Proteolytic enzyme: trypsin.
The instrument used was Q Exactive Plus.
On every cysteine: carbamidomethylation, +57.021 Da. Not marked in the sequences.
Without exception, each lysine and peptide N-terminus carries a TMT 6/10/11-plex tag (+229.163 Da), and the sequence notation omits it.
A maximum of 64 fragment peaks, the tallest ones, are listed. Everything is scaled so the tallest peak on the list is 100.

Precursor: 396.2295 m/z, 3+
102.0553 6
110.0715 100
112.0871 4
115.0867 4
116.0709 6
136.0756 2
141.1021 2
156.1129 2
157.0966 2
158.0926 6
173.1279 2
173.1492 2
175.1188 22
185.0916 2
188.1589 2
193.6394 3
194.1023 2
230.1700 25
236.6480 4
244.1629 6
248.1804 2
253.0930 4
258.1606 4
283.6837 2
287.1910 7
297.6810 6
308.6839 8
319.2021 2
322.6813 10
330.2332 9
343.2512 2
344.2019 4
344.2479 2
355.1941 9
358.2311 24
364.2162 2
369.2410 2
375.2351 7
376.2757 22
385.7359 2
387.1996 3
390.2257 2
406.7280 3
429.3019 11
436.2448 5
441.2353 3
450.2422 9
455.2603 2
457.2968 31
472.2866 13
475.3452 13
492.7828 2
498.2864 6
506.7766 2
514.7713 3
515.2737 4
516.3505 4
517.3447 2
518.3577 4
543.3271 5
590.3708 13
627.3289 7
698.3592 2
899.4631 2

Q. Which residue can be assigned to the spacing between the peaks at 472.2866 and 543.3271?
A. The gap amounts to 71.0405; the matching residue is alanine (A) at residue mass 71.0371.

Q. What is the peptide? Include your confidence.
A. REEAPSLR
Conf.: 99%

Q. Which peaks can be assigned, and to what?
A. 102.0553 [imm(E)], 112.0871 [imm(R-NH3)], 158.0926 [y(1)-NH3], 175.1188 [y(1)], 193.6394 [b(1)(2+)], 230.1700 [whole tag], 236.6480 [y(4)(2+)], 258.1606 [b(2)(2+)], 322.6813 [b(3)(2+)], 375.2351 [y(3)], 390.2257 [parent-H2O(3+)], 406.7280 [b(5)(2+)], 441.2353 [b(6)-H2O(2+)], 450.2422 [b(6)(2+)], 455.2603 [y(4)-NH3], 472.2866 [y(4)], 498.2864 [b(2)-NH3], 543.3271 [y(5)], 627.3289 [b(3)-NH3], 698.3592 [b(4)-NH3]

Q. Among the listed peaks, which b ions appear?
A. b1, b2, b3, b5 and b6.

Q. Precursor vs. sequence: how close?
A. -0.2 ppm, based on a calculated m/z of 396.2296.

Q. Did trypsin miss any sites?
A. 1: after R1.

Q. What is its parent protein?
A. Fibrinogen beta chain (A0A8C0RFP0), residues 57 to 64; it is shared, with other genes numbering 2.